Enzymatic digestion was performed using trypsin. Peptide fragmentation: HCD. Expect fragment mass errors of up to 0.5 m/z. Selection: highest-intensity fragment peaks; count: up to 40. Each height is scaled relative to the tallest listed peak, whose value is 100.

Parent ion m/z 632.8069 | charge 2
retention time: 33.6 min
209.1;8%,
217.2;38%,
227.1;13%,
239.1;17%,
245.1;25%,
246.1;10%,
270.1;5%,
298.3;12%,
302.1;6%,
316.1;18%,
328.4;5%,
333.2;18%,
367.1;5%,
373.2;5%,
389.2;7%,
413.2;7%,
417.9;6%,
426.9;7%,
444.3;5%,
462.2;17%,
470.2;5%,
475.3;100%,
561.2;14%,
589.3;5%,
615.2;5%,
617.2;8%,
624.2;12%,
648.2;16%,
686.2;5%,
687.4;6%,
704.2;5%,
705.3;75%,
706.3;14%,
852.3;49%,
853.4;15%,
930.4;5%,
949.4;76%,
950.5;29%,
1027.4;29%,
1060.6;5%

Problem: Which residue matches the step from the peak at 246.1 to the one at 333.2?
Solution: Observed difference: 87.1. Matching residue: serine (S). Residue mass: 87.0.

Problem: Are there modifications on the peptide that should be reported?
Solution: No, none to report.

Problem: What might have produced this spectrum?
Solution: ADEPFGSVESVK
Confidence in the match: very high
Other contenders: none

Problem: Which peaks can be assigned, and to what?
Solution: y2 (246.1) | y3 (333.2) | y4 (462.2) | y5 (561.2) | y6 (648.2) | y7 (705.3) | y8 (852.3) | y8(2+) (426.9) | y9 (949.4) | y9(2+) (475.3) | b4 (413.2) | b6 (617.2) | b7 (704.2) | y4-H2O (444.3) | y7-H2O (687.4) | y10-H2O (1060.6) | b7-H2O (686.2) | b3 or y3-NH3 (316.1) | y7 13C (706.3) | y8 13C (853.4) | y9 13C (950.5)

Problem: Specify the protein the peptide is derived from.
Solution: Glycine cleavage system H protein (gcvH, O32174), residues 52 to 63.

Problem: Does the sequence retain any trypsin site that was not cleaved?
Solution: None were missed.